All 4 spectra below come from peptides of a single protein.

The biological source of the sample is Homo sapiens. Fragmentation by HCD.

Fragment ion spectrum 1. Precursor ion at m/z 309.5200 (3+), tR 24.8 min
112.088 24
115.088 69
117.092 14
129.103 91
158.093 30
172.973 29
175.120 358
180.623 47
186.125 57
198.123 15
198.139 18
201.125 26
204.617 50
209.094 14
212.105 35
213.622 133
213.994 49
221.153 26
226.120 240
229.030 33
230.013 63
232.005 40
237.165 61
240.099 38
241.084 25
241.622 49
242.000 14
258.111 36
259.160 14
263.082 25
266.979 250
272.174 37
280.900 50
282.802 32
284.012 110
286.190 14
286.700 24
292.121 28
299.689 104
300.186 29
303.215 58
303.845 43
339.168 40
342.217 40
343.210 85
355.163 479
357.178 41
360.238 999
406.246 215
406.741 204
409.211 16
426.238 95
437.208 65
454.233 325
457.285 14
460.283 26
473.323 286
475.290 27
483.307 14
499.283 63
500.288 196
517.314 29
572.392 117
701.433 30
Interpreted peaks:
175.120,y1
303.215,y2
360.238,y3
180.623,y3++
473.323,y4
237.165,y4++
572.392,y5
286.700,y5++
701.433,y6
226.120,b2
355.163,b3
454.233,b4
158.093,y1-NH3
286.190,y2-NH3
343.210,y3-NH3
342.217,y6-H2O++
406.246,y7-H2O++
406.741,y7-NH3++
209.094,b2-NH3
437.208,b4-NH3
198.123,a2
426.238,a4
303.845,parent-NH3+++
186.125,internal-GK
240.099,internal-QE-H2O
258.111,internal-QE
339.168,internal-QEV-H2O
357.178,internal-QEV
112.088,imm R-NH3
Rank 1: PQEVIGKR (99%)

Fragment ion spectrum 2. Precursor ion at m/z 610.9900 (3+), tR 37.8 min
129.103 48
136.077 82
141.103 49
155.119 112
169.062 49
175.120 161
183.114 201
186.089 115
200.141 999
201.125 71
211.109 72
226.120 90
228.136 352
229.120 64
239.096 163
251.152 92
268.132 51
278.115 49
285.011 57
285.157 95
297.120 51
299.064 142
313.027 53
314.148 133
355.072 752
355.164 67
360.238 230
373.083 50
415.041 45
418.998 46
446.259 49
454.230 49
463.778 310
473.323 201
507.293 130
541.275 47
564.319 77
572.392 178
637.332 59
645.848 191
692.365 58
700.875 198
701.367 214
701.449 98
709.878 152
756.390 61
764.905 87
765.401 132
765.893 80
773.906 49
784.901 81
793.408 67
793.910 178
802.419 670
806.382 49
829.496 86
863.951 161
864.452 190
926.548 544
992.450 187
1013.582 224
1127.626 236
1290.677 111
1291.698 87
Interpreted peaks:
175.120,y1
360.238,y3
473.323,y4
572.392,y5
829.496,y7
926.548,y8
463.778,y8++
1013.582,y9
507.293,y9++
1127.626,y10
564.319,y10++
645.848,y11++
709.878,y12++
773.906,y13++
802.419,y14++
228.136,b2
285.157,b3
541.275,b5
637.332,y11-NH3++
700.875,y12-H2O++
701.367,y12-NH3++
764.905,y13-H2O++
765.401,y13-NH3++
793.408,y14-H2O++
793.910,y14-NH3++
211.109,b2-NH3
268.132,b3-NH3
200.141,a2
186.089,internal-GQ
201.125,internal-EV-CO
226.120,internal-PQ
229.120,internal-EV
278.115,internal-YN
314.148,internal-GQQ
355.164,internal-PQE
454.230,internal-PQEV
136.077,imm Y
Rank 1: NLGQQYNSPQEVIGKR (99%)

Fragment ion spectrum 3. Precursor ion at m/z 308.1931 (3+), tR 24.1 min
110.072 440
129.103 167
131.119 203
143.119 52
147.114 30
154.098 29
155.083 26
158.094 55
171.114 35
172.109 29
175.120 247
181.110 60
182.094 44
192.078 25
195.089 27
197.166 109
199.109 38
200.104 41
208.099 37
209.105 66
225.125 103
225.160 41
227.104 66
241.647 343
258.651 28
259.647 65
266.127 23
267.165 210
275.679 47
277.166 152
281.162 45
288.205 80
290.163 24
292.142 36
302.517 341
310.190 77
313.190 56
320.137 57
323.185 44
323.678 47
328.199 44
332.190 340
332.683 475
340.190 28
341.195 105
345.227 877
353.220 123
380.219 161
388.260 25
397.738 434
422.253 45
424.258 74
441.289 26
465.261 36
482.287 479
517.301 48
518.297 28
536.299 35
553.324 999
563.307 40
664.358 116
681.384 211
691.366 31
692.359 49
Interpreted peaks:
175.120,y1
288.205,y2
345.227,y3
482.287,y4
241.647,y4++
553.324,y5
277.166,y5++
681.384,y6
341.195,y6++
397.738,y7++
441.289,b4
158.094,y1-NH3
328.199,y3-NH3
465.261,y4-NH3
536.299,y5-NH3
664.358,y6-NH3
332.683,y6-NH3++
225.160,b2-NH3
353.220,b3-NH3
424.258,b4-NH3
281.162,b5-NH3++
302.517,parent-NH3+++
143.119,internal-GI-CO
171.114,internal-GI
172.109,internal-QA-CO
181.110,internal-AH-CO
195.089,internal-HG
200.104,internal-QA
209.105,internal-AH
266.127,internal-AHG
313.190,internal-LQA
110.072,imm H
Rank 1: KLQAHGIR (99%)

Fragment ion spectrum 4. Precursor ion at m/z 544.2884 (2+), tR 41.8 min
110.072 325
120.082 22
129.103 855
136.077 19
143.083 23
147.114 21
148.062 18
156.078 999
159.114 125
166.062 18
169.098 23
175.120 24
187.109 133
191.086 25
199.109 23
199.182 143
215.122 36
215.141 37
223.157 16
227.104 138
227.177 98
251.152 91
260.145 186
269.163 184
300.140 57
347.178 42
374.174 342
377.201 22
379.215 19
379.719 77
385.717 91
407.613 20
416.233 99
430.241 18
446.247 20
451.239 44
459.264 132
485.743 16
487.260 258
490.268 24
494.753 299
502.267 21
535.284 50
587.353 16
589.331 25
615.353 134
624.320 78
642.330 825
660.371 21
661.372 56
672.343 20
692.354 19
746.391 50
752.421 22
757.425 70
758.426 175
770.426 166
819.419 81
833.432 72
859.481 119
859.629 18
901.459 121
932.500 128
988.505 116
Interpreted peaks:
156.078,y1
269.163,y2
416.233,y3
642.330,y5
770.426,y6
385.717,y6++
901.459,y7
451.239,y7++
988.505,y8
494.753,y8++
187.109,b2
446.247,b4
672.343,b6
819.419,b7
932.500,b8
251.152,y2-H2O
624.320,y5-H2O
752.421,y6-H2O
377.201,y6-NH3++
169.098,b2-H2O
300.140,b3-H2O
159.114,a2
535.284,parent-H2O++
199.109,internal-PE-CO
227.104,internal-PE
260.145,internal-MK
347.178,internal-SMK
374.174,internal-PEF
487.260,internal-PEFL
502.267,internal-KPEF
110.072,imm H
120.082,imm F
Rank 1: VSMKPEFLH (99%)

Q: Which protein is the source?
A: Uridine 5'-monophosphate synthase (UMPS, P11172).

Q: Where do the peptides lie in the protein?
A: KLQAHGIR (162-169), VSMKPEFLH (406-414), NLGQQYNSPQEVIGKR (427-442), PQEVIGKR (435-442).

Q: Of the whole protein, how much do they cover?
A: In residues: 33 of 480, or 7%.